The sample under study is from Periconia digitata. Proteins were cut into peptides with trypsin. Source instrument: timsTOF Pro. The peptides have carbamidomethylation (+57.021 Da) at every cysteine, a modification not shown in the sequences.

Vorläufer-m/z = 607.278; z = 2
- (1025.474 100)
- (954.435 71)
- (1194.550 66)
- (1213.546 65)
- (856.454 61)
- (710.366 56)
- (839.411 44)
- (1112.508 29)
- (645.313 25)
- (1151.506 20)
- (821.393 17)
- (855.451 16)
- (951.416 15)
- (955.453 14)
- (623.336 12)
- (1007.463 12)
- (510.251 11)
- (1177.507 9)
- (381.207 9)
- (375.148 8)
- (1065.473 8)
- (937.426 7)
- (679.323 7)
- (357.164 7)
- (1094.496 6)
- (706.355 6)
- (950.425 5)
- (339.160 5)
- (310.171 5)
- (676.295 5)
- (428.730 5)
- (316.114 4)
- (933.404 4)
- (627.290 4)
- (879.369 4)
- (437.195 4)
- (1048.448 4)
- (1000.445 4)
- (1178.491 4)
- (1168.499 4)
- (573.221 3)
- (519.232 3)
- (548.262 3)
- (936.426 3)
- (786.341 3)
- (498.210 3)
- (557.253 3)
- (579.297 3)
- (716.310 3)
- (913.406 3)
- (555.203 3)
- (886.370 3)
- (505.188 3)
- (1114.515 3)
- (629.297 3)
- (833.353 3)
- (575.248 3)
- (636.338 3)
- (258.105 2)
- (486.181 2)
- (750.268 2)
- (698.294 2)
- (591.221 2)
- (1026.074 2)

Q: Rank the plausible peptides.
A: TSADESLEAYK
Est. probability: 99%

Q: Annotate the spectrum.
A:
310.171  y2 +YK
381.207  y3 +A
510.251  y4 +E
623.336  y5 +L
710.366  y6 +S
839.411  y7 +E
954.435  y8 +D
1025.474  y9 +A
1112.508  y10 +S
375.148  b4
591.221  b6 +ES
833.353  b8 +LE
821.393  y7-H2O
936.426  y8-H2O
1007.463  y9-H2O
1094.496  y10-H2O
486.181  b5-H2O
886.370  b9-H2O
1213.546  p
316.114  internal ADE

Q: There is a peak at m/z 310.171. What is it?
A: That's y2 at m/z 310.171, in other words the last 2 residues (YK), charge 1+.

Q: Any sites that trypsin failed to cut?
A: No.